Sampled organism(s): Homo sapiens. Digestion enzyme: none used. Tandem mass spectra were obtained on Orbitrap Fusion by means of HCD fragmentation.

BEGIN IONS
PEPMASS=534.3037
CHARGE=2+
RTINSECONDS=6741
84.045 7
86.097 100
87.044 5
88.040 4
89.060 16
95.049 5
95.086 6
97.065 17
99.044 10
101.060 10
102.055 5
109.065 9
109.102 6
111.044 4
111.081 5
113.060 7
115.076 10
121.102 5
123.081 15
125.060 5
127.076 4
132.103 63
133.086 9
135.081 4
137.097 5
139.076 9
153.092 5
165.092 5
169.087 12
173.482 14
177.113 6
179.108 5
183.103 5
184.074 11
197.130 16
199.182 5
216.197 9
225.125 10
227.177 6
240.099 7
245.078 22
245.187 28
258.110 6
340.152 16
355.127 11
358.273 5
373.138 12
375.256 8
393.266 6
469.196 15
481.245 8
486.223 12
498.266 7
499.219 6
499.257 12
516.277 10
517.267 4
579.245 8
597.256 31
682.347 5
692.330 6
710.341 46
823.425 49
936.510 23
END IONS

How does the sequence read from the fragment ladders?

The precursor is at m/z 534.3037, its charge is 2+, and its neutral mass is 1066.593 Da.

y series read C-terminus first; origin at water plus a proton (19.018):
y1 132.103: +113.085 = L/I
y2 245.187: +113.084 = L/I
y3 358.273: +113.086 = L/I
Between the last y ion and the whole peptide (MH+): 709.33 = a stretch that the mass alone does not identify

b ions in order from the N-terminus, measured from a proton (1.007):
b? 225.125: +224.118 = a stretch that the mass alone does not identify
b? 340.152: +115.027 = D
b? 469.196: +129.044 = E
b? 597.256: +128.060 = Q
b? 710.341: +113.085 = L/I
b? 823.425: +113.084 = L/I
b? 936.510: +113.085 = L/I
The whole peptide (MH+ - H2O) lies 113.08 above the last b ion, matching L/I

Partial sequence: <224.118>DEQLLLL. Any L could be I.

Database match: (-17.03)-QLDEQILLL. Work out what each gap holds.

The gap of 224.118 is (-17.03)-QL, calculated 224.116.
Calculated mass 1066.591 Da; observed 1066.593 Da.

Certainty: firm
Interpreted peaks: 86.097 [imm L/I] | 132.103 [y1] | 823.425 [b7] | 710.341 [b6] | 597.256 [b5] | 245.187 [y2] | 936.510 [b8] | 245.078 [DE internal] | 340.152 [b3] | 197.130 [a2] | 469.196 [b4] | 373.138 [DEQ internal] | 486.223 [LDEQ internal] | 355.127 [DEQ-H2O internal] | 225.125 [b2] | 579.245 [b5-H2O] | 84.045 [a1] | 240.099 [EQ-H2O internal] | 258.110 [EQ internal] | 227.177 [y2-H2O] | 692.330 [b6-H2O] | 102.055 [imm E] | 358.273 [y3] | 682.347 [a6] | 88.040 [imm D]